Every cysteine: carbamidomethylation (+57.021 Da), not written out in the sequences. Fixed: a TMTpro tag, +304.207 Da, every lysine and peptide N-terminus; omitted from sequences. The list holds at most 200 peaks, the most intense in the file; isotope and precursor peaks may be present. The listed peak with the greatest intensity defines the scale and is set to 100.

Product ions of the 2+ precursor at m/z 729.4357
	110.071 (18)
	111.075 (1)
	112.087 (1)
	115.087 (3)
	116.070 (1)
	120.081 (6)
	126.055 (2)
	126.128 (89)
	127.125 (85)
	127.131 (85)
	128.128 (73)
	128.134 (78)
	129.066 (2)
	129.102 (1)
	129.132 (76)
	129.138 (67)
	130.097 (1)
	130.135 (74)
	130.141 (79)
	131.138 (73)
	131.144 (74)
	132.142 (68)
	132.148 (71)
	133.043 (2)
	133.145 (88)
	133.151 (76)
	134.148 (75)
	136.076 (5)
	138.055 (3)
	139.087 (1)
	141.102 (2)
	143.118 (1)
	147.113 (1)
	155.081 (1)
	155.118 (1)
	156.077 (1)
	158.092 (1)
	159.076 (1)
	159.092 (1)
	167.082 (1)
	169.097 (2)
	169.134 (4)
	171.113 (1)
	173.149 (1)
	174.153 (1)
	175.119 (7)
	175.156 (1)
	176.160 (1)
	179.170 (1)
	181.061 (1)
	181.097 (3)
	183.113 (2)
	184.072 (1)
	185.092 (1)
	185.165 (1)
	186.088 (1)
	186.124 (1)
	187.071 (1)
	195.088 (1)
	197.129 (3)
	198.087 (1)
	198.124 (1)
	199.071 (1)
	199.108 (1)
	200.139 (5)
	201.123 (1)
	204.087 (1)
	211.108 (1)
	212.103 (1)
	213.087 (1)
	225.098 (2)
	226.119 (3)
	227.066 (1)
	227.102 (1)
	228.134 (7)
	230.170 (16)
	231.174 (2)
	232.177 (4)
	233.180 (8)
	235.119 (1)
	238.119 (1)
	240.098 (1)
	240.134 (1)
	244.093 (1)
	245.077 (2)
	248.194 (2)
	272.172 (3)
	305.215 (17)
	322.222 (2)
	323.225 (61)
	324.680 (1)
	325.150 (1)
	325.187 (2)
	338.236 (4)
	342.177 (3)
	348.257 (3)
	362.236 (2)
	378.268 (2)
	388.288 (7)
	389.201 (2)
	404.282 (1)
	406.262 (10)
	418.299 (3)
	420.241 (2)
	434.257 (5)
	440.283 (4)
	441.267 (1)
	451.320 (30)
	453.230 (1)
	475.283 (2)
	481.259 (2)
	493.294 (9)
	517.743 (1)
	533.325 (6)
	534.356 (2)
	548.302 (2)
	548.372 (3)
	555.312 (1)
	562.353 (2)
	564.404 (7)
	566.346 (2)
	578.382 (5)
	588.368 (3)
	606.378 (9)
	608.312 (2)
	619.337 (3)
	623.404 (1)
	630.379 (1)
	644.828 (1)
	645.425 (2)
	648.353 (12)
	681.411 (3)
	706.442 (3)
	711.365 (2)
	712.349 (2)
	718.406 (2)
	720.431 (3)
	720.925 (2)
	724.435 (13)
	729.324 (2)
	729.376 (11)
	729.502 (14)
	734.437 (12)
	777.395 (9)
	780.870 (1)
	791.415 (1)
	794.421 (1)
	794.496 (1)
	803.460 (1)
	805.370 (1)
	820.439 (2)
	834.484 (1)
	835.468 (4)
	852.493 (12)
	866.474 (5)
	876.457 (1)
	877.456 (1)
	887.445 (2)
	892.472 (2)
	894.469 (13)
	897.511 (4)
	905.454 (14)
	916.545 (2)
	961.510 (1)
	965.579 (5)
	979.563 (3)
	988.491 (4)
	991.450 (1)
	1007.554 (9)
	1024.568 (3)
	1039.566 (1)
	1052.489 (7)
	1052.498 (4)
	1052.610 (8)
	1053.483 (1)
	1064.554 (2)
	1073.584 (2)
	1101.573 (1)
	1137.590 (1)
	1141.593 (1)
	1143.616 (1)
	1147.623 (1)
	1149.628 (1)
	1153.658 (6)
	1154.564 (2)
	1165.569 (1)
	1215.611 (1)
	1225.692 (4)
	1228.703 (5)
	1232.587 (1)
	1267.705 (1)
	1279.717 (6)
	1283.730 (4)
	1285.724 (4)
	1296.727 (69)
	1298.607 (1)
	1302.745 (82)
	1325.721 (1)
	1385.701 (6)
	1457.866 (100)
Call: TSIQCLK
Confidence: 0.99
Close rivals: none found
Formula: C51[13C]14H114N12[15N]4O18S; Bonds covered: 6 of 6; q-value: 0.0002; Stretches of unproven order: none
Annotation: 1457.866 prec, 126.128 reporter, 133.145 reporter, 127.125 reporter, 127.131 reporter, 130.141 reporter, 128.134 reporter, 129.132 reporter, 133.151 reporter, 134.148 reporter, 131.144 reporter, 130.135 reporter, 128.128 reporter, 131.138 reporter, 132.148 reporter, 132.142 reporter, 129.138 reporter, 451.320 y1, 305.215 intact tag, 894.469 b5, 724.435 y3, 852.493 y4, 734.437 b4, 406.262 b1, 606.378 b3, 1007.554 b6, 493.294 b2, 1052.610 y6, 564.404 y2, 578.382 a3, 866.474 a5, 965.579 y5, 835.468 y4-NH3, 706.442 a4, 588.368 b3-H2O, 979.563 a6, 720.431 prec-H2O^2, 133.043 imm. C(cam), 378.268 a1, 475.283 b2-H2O, 834.484 y4-H2O, 876.457 b5-H2O

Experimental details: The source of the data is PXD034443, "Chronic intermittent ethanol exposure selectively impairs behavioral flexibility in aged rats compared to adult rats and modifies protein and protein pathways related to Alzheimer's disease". Taxon: Rattus norvegicus. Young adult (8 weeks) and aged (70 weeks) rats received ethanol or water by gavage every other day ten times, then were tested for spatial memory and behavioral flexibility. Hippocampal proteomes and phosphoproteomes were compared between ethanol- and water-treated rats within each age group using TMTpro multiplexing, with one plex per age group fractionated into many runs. Recorded for this sample: material: hippocampus; time: young adult (8 weeks old at start); tmt mix: ethanol gavage and water gavage rats; fraction: 11. The sample was digested using trypsin. For these measurements the instrument was Q Exactive HF.